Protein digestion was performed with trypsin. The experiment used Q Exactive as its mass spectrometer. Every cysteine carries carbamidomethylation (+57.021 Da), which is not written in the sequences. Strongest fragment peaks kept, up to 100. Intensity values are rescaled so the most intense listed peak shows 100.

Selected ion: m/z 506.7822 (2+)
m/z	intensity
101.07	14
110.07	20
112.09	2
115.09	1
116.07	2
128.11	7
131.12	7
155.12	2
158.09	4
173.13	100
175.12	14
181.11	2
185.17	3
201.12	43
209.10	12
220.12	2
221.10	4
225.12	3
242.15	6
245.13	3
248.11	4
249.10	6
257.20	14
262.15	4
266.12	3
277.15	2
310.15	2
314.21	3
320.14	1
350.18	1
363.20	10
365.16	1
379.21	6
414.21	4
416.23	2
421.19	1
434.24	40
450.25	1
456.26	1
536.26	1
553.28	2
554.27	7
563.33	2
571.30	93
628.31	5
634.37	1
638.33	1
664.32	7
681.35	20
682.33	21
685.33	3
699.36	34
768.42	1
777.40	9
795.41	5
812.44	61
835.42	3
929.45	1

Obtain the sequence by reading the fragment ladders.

The precursor ion at m/z 506.7822 carries charge 2+, so its neutral mass is 1011.550 Da.

y ladder, starting at 19.018 for water plus a proton, read from the C-terminus:
y1 175.12: +156.10 = R
y2 262.15: +87.03 = S
y3 363.20: +101.05 = T
y4 434.24: +71.04 = A
y5 571.30: +137.06 = H
y6 699.36: +128.06 = Q
y7 812.44: +113.08 = L/I
End of the y ladder to MH+: 200.12 = a gap (could be L/I + S, or T + V, in either order)

b ladder (N-terminus first), start = proton (1.007):
b2 201.12: +200.11 = a gap (could be L/I + S, or T + V, in either order)
b3 314.21: +113.09 = L/I

That gives (200.11 Da)LQHATSR; these steps do not settle the rest. L is written for L/I.

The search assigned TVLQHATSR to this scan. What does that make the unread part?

200.11 Da is TV, whose residues add up to 200.116.
Whole peptide: calculated 1011.546 Da, measured 1011.550.

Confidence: secure, 99%
What each peak is: y1 175.12 | y2 262.15 | y3 363.20 | y4 434.24 | y5 571.30 | y6 699.36 | y6^2 350.18 | y7 812.44 | y8^2 456.26 | b2 201.12 | b3 314.21 | y1-NH3 158.09 | y2-NH3 245.13 | y4-H2O 416.23 | y5-H2O 553.28 | y5-NH3 554.27 | y5-H2O^2 277.15 | y6-H2O 681.35 | y6-NH3 682.33 | y7-NH3 795.41 | a2 173.13 | HA-CO internal 181.11 | HA internal 209.10 | LQ internal 242.15 | QH internal 266.12 | HAT internal 310.15 | LQH internal 379.21 | LQHA internal 450.25 | imm Q 101.07 | imm H 110.07 | imm R-NH3 112.09